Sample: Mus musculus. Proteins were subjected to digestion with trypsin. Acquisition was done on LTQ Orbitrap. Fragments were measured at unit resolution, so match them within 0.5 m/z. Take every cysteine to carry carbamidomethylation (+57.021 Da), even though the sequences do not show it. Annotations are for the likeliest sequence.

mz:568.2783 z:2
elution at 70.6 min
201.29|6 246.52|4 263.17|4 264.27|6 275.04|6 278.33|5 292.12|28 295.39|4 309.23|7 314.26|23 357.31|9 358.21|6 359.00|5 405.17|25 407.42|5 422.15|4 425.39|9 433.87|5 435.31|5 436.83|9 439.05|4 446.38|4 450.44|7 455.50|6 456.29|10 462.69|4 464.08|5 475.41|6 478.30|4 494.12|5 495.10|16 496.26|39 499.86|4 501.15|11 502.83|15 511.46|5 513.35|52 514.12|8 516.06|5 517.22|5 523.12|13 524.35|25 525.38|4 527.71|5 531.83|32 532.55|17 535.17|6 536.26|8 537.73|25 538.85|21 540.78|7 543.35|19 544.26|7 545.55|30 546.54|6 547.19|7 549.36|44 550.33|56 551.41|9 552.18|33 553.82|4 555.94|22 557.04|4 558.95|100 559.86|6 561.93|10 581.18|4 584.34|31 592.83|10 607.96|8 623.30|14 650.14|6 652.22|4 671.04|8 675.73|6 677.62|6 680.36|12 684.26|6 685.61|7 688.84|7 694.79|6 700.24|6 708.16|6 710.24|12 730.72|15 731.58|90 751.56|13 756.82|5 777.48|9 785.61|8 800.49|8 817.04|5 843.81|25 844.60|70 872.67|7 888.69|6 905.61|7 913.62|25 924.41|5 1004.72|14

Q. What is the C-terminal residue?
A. Residue: arginine (R).

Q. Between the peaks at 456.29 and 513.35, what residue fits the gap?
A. The spacing of 57.06 matches glycine (G), whose residue mass is 57.02.

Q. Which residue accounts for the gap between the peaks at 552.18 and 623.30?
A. The separation is 71.12, consistent with alanine (A) at residue mass 71.04.

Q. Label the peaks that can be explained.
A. 292.12 b2; 309.23 y2; 405.17 b3; 456.29 y3; 496.26 y4-NH3; 502.83 y8 2+; 513.35 y4; 552.18 b4; 558.95 precursor-H2O 2+; 584.34 y5; 623.30 b5; 680.36 b6; 731.58 y6; 844.60 y7

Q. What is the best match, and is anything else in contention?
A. MCLFAGFQR[+6.0201]
Conf.: 99%

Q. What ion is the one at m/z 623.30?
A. That peak, m/z 623.30, is b5: the first 5 residues (MCLFA), charge 1+.